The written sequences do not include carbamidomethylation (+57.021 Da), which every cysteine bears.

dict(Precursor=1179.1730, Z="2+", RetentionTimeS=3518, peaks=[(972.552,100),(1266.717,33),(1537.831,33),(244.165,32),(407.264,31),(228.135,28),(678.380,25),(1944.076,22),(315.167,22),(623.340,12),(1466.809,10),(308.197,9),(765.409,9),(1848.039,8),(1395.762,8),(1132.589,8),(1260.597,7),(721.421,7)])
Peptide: GVAVSPPLVAAEPELDLLSAALPK [90%]
Mods: none; Monoisotopic mass: 2356.3254 Da; Precursor mass error: +2.6 ppm; Species: Amycolatopsis mediterranei; Residues the ladder does not order: G1-A3, V4-S5, P6-L8, P13-L22, P23-K24
Interpreted peaks:
228.135: b_3
244.165: y_2
308.197: int PPL
407.264: int PPLV
721.421: b_8
972.552: y_19^2+
1266.717: y_12
1395.762: y_13
1466.809: y_14
1537.831: y_15
1944.076: y_19

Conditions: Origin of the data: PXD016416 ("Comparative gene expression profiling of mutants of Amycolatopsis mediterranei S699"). The specimen is from Amycolatopsis mediterranei S699. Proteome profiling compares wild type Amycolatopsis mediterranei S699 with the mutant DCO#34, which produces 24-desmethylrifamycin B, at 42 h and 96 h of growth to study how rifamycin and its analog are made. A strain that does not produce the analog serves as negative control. Conditions of this sample: material: cells. The protein sample was treated with trypsin for digestion. Measured on Q Exactive.